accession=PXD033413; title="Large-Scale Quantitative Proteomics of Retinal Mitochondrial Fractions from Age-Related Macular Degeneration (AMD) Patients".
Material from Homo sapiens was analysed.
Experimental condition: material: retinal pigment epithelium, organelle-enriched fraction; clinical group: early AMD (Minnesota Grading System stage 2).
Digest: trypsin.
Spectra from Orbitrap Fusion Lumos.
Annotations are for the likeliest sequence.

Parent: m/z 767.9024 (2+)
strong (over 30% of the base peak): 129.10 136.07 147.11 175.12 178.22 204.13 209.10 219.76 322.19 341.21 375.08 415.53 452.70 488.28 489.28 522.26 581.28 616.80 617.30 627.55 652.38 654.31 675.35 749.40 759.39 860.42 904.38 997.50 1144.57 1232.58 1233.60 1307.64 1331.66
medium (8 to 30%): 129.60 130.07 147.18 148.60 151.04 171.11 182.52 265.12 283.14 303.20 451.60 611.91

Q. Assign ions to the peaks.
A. 147.11 (y1 +K), 204.13 (y2 +G), 303.20 (y3 +V), 759.39 (y8), 997.50 (y10 +HT), 1144.57 (y11 +F), 654.31 (y12++ +Y), 675.35 (b5), 581.28 (b10++), 1232.58 (b11 +A), 616.80 (b11++), 1331.66 (b12 +V), 129.10 (y1-H2O), 136.07 (imm. Y)

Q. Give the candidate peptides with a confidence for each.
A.
#1 KVYFHTDAAQAVGK [0.99]

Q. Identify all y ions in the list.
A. y1, y2, y3, y8, y10, y11 and y12.

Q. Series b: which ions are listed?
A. b5, b10, b11 and b12.

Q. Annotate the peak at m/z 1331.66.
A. Peak m/z 1331.66 -> b12: the first 12 residues (KVYFHTDAAQAV), charge 1+.